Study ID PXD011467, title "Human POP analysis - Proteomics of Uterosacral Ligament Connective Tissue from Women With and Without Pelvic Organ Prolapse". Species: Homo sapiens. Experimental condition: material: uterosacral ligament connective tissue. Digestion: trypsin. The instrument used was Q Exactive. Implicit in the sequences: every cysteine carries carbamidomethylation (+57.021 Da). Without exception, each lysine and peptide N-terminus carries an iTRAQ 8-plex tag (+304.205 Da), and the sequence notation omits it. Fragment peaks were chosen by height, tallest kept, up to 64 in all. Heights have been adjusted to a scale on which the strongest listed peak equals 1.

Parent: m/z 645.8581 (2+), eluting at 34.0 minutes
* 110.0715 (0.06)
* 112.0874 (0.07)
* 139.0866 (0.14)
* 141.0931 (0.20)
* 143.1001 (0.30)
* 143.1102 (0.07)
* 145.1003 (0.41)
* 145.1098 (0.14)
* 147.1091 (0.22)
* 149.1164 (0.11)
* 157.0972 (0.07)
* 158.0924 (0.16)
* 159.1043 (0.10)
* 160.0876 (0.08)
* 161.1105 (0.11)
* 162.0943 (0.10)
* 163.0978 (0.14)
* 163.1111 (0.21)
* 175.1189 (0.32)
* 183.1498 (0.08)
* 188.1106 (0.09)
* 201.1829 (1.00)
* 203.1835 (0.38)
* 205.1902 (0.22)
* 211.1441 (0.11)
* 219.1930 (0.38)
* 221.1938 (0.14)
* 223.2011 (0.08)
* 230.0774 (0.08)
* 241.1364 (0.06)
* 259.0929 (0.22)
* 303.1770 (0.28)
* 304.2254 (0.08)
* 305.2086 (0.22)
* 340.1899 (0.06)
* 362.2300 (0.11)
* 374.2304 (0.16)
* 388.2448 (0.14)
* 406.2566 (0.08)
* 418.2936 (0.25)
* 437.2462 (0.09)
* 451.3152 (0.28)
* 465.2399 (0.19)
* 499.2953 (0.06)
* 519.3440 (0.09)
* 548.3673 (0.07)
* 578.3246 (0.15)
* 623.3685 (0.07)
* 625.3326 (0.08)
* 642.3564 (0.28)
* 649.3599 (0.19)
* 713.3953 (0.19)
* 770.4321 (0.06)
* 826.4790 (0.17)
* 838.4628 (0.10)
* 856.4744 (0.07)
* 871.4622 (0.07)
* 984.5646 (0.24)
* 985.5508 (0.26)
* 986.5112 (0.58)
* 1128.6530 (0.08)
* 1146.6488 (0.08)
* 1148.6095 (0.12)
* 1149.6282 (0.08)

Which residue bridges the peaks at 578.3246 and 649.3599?
That is a gap of 71.0353, so it matches alanine (A) (residue mass 71.0371).

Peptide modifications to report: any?
Nope.

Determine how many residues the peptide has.
Residue count: 9.

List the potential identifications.
CLAPLEGAR 98%

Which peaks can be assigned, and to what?
immonium R-NH3	112.0874
y1-NH3	158.0924
y1	175.1189
y3	303.1770
a1	437.2462
b1	465.2399
b2	578.3246
y6-NH3	625.3326
y6	642.3564
b3	649.3599
y7	713.3953
y8	826.4790

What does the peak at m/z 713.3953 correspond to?
That's y7 at m/z 713.3953, in other words the last 7 residues (APLEGAR), charge 1+.

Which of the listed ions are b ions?
b1, b2 and b3.

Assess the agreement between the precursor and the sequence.
The error is -4.0 ppm relative to the theoretical m/z of 645.8607.